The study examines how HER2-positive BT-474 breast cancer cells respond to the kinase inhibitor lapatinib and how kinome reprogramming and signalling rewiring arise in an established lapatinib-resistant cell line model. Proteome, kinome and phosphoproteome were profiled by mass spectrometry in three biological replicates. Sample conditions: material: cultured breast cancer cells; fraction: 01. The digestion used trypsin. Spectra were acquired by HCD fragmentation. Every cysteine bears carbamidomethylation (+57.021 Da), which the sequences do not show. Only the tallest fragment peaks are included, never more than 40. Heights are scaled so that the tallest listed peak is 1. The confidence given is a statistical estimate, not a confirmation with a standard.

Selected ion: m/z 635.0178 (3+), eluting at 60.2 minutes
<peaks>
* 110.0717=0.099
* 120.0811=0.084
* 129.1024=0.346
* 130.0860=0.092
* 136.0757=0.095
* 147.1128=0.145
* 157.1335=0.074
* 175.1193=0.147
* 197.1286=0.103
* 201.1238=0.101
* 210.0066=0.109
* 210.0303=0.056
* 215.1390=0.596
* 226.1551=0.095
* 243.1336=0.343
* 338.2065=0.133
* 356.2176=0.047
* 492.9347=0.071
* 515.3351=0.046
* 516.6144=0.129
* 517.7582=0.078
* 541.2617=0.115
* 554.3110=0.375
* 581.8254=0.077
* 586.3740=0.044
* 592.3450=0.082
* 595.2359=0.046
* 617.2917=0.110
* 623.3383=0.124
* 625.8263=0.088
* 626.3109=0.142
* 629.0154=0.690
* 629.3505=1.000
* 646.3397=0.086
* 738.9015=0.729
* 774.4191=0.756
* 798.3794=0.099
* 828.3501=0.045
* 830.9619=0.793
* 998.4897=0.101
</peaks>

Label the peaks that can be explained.
m/z 175.1193: y1
m/z 515.3351: y4
m/z 586.3740: y5
m/z 581.8254: y9²⁺
m/z 646.3397: y10²⁺
m/z 738.9015: y12²⁺
m/z 774.4191: y13²⁺
m/z 516.6144: y13³⁺
m/z 830.9619: y14²⁺
m/z 554.3110: y14³⁺
m/z 243.1336: b2
m/z 356.2176: b3
m/z 338.2065: b3-H2O
m/z 215.1390: a2
m/z 629.0154: p-H2O³⁺
m/z 629.3505: p-NH3³⁺
m/z 136.0757: Imm-Y

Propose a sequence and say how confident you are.
EILAGKEREYQALVQR
Match probability: 99%
Close rivals: none found